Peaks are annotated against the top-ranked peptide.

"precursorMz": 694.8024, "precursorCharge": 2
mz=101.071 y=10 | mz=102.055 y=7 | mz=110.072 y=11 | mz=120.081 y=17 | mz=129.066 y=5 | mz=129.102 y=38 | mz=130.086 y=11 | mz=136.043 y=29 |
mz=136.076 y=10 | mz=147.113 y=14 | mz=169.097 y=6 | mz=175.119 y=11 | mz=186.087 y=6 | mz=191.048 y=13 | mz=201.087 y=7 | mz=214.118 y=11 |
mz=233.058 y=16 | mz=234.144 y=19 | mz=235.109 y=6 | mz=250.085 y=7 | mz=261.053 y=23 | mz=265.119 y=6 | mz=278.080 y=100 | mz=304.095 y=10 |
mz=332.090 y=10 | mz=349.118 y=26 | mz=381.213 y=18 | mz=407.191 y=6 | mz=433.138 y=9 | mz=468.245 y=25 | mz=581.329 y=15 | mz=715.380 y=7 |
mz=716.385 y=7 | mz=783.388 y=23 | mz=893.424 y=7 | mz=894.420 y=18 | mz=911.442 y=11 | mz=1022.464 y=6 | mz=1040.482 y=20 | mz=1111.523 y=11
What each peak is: 147.113 y(1) | 234.144 y(2) | 381.213 y(3) | 468.245 y(4) | 581.329 y(5) | 783.388 y(7) | 911.442 y(8) | 1040.482 y(9) | 1111.523 y(10) | 278.080 b(2) | 349.118 b(3) | 129.102 y(1)-H2O | 130.086 y(1)-NH3 | 894.420 y(8)-NH3 | 261.053 b(2)-NH3 | 332.090 b(3)-NH3 | 136.043 a(1) | 250.085 a(2) | 186.087 internal NA | 201.087 internal AE | 235.109 internal SF | 101.071 imm. Q | 102.055 imm. E | 120.081 imm. F
Sequence: M(+31.99)NAEQSDLSFSK [90%]
Chemical formula: C56H89N15O24S
Theoretical neutral mass: 1387.5926 Da
Precursor mass error: -1.7 ppm
Share of listed intensity explained: 77%
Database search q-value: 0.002

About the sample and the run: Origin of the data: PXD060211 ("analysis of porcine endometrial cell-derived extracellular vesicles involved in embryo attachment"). The biological material was derived from Sus scrofa domesticus. The study asks how hormone treatment of primary porcine endometrial cells changes the protein cargo of their secreted extracellular vesicles and their effect on embryo attachment. Vesicles from untreated cells and from cells treated with diestrus-like estradiol plus progesterone were compared by proteomics, with three biological replicates per group. Sample details: strain: primary endometrial cells; material: extracellular vesicles from cell culture medium; medium: DMEM without fetal bovine serum. Protease for the digest: trypsin. The mass spectrometer used for acquisition was Q Exactive.